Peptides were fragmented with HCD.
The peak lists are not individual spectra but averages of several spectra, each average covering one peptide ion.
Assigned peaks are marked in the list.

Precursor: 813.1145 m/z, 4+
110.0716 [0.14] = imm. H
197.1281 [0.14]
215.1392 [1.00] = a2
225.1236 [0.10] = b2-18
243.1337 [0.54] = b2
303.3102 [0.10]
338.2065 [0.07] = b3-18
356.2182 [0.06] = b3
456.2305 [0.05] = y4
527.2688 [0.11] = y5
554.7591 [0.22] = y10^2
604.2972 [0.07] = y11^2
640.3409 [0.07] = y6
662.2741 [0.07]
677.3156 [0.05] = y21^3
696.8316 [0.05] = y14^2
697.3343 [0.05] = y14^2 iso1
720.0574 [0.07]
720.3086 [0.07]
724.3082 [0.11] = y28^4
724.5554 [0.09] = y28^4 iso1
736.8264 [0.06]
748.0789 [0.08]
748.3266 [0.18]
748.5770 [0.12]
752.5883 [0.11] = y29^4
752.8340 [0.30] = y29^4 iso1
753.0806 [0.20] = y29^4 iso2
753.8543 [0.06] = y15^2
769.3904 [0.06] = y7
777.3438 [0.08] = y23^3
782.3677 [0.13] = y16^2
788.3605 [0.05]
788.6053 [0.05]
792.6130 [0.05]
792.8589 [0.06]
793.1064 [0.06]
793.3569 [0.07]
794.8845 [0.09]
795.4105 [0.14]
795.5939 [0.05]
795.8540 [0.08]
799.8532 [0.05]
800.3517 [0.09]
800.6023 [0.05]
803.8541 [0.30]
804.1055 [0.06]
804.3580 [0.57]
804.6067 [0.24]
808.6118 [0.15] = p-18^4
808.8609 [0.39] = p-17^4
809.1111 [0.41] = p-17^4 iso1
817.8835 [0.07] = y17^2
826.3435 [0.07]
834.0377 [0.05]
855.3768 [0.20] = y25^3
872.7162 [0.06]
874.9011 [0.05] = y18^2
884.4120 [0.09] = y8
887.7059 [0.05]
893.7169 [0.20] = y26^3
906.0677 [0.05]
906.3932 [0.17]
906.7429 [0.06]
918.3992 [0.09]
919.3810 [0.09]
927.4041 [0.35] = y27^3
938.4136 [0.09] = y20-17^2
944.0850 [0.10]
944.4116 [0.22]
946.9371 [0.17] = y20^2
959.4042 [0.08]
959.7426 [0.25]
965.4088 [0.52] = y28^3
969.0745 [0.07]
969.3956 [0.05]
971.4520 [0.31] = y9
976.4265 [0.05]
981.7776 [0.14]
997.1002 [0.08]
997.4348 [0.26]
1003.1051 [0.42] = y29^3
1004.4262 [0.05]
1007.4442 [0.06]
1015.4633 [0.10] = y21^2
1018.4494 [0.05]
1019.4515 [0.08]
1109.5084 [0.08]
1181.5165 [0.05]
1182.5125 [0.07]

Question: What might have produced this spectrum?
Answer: {"EILNTDSM(ox)HYHGSNAGNGGAVHSDEIASHGR": "99%"}